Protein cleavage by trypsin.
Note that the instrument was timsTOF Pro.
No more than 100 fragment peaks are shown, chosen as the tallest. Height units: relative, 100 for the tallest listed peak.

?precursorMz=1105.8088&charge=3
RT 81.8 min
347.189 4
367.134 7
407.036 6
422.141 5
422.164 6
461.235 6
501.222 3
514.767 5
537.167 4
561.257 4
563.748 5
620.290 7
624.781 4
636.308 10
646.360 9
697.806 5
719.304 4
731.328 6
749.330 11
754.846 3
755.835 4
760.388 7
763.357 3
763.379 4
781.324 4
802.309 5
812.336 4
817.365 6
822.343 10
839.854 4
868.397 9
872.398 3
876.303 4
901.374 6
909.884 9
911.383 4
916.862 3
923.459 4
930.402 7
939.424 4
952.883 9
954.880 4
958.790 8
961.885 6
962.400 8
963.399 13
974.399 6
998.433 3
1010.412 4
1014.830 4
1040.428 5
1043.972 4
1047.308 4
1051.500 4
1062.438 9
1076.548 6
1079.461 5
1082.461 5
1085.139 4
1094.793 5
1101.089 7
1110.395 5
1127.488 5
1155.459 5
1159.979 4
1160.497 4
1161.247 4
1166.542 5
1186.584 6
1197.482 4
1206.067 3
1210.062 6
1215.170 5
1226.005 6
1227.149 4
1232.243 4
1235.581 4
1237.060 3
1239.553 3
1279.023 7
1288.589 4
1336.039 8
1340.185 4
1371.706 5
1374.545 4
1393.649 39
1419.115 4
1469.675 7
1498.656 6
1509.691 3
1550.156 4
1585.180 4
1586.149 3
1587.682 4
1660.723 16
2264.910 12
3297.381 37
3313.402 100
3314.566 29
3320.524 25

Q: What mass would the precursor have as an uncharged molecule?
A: Neutral mass = 3 × (m/z − 1.00728) = 3314.405 Da.

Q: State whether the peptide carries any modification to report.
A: Yes. Modification list: oxidation on M15.

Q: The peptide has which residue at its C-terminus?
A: K (lysine).

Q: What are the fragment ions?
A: 347.189 is y3, 367.134 is b3, 461.235 is y4, 501.222 is internal-EELE, 563.748 is b10++, 620.290 is b11++, 636.308 is b6, 749.330 is b13++, 754.846 is y13++, 822.343 is b14-NH3++, 868.397 is b8, 901.374 is y15-NH3++, 909.884 is y15++, 952.883 is b16-H2O++, 961.885 is b16++, 974.399 is y16++, 1010.412 is b17++, 1051.500 is y9, 1159.979 is y19++, 1197.482 is b20++, 1239.553 is b11, 1279.023 is b21++, 1336.039 is b22++, 1393.649 is y12, 1419.115 is b24-H2O++, 1585.180 is b27++, 1660.723 is b14, 2264.910 is b19

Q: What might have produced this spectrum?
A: NHDGIVTMEELEEYM(ox)DPMNEYNALNEAK
Posterior probability: 0.99

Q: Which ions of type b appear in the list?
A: b3, b6, b8, b10, b11, b13, b14, b16, b17, b19, b20, b21, b22 and b27.